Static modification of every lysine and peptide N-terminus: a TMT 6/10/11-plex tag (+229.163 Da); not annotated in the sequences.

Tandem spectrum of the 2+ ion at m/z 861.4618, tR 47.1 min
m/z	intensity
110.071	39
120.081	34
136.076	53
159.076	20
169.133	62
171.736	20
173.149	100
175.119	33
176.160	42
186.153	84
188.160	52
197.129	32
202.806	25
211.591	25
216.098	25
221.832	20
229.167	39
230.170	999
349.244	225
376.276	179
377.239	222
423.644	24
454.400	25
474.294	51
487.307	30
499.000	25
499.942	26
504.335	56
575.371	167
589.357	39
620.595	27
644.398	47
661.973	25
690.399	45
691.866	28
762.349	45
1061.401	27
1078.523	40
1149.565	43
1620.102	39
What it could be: {"FPVAGSEDDAQK": "99%"}
Formula: C70[13C]8H122N16[15N]2O25
Error: +3.1 ppm
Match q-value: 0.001
Neutral mass: 1720.909 Da
Peak annotations: {"y1": 376.276, "y2": 504.335, "y3": 575.371, "y4": 690.399, "y8": 1078.523, "y9": 1149.565, "b1": 377.239, "b2": 474.294, "b4": 644.398, "y2-NH3": 487.307, "a1": 349.244, "AGS internal": 216.098, "F immonium": 120.081, "cleaved tag": 230.170}

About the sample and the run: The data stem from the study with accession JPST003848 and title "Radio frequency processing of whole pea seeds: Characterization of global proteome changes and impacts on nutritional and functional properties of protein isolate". Sampled organism(s): Lathyrus oleraceus subsp. oleraceus. Conditions of this sample: material: seed protein isolate. Peptides were produced with trypsin as the protease. MS/MS on Q Exactive, fragmentation by HCD.